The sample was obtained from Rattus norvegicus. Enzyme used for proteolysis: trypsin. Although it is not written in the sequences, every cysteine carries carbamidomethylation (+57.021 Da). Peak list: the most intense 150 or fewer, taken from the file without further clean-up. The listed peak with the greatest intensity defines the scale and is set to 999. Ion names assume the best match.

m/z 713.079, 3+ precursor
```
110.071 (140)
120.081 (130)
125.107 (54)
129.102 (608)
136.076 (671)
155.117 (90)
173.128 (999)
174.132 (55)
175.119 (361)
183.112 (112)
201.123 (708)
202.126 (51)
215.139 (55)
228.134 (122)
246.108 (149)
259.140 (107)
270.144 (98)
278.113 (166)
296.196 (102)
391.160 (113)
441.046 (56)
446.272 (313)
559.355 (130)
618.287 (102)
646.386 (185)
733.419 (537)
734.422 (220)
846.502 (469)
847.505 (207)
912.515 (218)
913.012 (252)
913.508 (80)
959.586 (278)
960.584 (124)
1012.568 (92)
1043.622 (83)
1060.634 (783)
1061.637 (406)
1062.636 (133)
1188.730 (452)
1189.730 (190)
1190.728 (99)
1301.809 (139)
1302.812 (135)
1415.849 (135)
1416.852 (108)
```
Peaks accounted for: y1 175.119, y4 446.272, y5 559.355, y6 646.386, y7 733.419, y8 846.502, y9 959.586, y10 1060.634, y11 1188.730, y12 1301.809, y13 1415.849, y17++ 912.515, y19++ 1012.568, b2 201.123, y2-NH3 259.140, b2-H2O 183.112, b3-H2O 296.196, a2 173.128, TL internal 215.139, NL internal 228.134, SGT internal 246.108, YN internal 278.113, imm. Y 136.076, a2 isotope 174.132, b2 isotope 202.126, y7 isotope 734.422, y8 isotope 847.505, y17++ isotope 913.012, y17++ 2nd isotope 913.508, y9 isotope 960.584, y10 isotope 1061.637, y10 2nd isotope 1062.636, y11 isotope 1189.730, y11 2nd isotope 1190.728, y12 isotope 1302.812, y13 isotope 1416.852
Call: LSISGTYNLKTLLSSLGITR
Match confidence: 0.99
Monoisotopic mass: 2136.2154 Da | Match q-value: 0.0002 | Protein: Alpha-1-antiproteinase (Serpina1, P17475) | Observed mass: 2136.215 Da | Order not fixed by the main ion series: S4-Y7, G17-T19